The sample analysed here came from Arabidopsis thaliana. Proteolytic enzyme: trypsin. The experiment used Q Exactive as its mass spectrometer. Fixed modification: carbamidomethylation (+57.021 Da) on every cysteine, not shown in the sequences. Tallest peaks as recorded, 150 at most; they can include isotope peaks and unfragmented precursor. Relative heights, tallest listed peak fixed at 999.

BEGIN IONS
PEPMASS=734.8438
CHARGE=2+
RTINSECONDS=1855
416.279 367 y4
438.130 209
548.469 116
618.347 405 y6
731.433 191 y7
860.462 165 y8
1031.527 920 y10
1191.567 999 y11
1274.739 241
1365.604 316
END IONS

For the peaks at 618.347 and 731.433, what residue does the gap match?
The spacing comes out at 113.086. That corresponds to leucine or isoleucine (L/I), residue mass 113.084.

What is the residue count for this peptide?
The peptide is 13 residues long.

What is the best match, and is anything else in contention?
NYCGNELSDGLVK (0.99)

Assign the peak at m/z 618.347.
Assignment for m/z 618.347: y6, i.e. the last 6 residues (SDGLVK), charge 1+.

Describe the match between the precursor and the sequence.
With a calculated m/z of 734.8405, the error comes to +4.5 ppm.

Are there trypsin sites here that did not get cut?
Missed sites: 0.

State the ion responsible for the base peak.
The signal at m/z 1191.567 is annotated y11: the last 11 residues (CGNELSDGLVK), charge 1+.